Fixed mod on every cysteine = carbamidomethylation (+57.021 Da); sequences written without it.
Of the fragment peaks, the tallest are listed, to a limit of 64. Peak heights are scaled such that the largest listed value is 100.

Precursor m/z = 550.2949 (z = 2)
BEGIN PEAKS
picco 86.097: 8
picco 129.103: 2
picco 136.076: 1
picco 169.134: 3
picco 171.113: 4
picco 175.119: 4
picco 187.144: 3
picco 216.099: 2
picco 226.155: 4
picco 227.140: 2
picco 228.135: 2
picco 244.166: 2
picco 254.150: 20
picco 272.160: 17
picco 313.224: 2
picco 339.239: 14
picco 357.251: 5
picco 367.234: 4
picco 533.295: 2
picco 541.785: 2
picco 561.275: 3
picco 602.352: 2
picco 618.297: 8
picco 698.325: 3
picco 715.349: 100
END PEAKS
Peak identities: 86.10 (Imm-L/I), 171.11 (b2), 175.12 (y1), 216.10 (internal SQ), 244.17 (a3), 254.15 (b3-18), 272.16 (b3), 367.23 (b4-18), 541.79 (parent-17^2), 561.28 (y6), 618.30 (y7), 698.33 (y8-17), 715.35 (y8)
Top candidate: LGTIPGGGGSQR (very strong, 99%)
Calculated monoisotopic mass: 1098.5782 Da; Precursor mass error: -2.7 ppm; Matched intensity: 81%; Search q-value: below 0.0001; Neutral mass: 1098.575 Da

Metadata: Species sampled: Verticillium dahliae JR2. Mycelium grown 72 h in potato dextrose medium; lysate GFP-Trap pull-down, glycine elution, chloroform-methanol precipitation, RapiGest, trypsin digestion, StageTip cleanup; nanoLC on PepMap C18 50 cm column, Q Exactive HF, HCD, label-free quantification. Conditions of this sample: strain: JR2; material: mycelium; medium: potato dextrose medium; time: 72 h growth; extract: GFP-Trap affinity pull-down. The peptides come from proteins digested with trypsin. Instrument of acquisition: Q Exactive HF. Peaks come from MaxQuant's processed lists, in which most multiply charged fragments are given as 1+.